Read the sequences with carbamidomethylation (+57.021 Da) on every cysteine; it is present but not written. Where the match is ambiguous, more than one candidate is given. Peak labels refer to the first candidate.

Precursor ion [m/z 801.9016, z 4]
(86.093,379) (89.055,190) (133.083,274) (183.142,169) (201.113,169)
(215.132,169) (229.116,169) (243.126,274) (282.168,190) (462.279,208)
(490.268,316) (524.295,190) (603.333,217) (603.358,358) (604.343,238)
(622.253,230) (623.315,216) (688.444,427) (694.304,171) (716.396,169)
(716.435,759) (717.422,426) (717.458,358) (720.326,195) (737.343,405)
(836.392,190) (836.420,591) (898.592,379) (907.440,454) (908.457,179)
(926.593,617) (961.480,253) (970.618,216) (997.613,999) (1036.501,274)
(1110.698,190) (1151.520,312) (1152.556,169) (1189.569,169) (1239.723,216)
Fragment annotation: y5 = 623.315; y6 = 737.343; y7 = 836.420; y8 = 907.440; y9 = 1036.501; y10 = 1151.520; b4 = 490.268; b5 = 603.358; b6 = 716.435; b8 = 926.593; b9 = 997.613; b10 = 1110.698; b11 = 1239.723; y6-17 = 720.326; a4 = 462.279; a6 = 688.444; internal-LD = 229.116; immonium L/I = 86.093
First choice: RGYIILPIALEESEIENLDEAVNNTNFK (confidence 0.90)
Mods: none; Precursor mass error: -18.0 ppm; Bonds covered: 13 of 27; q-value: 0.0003; Measured neutral mass: 3203.577 Da; Residues the ladder does not order: R1-I4, P7-I8, E12-L18, N24-K28

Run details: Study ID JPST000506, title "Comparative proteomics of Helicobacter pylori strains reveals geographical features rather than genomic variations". Sample details: organism: Helicobacter pylori. Proteins were digested with trypsin.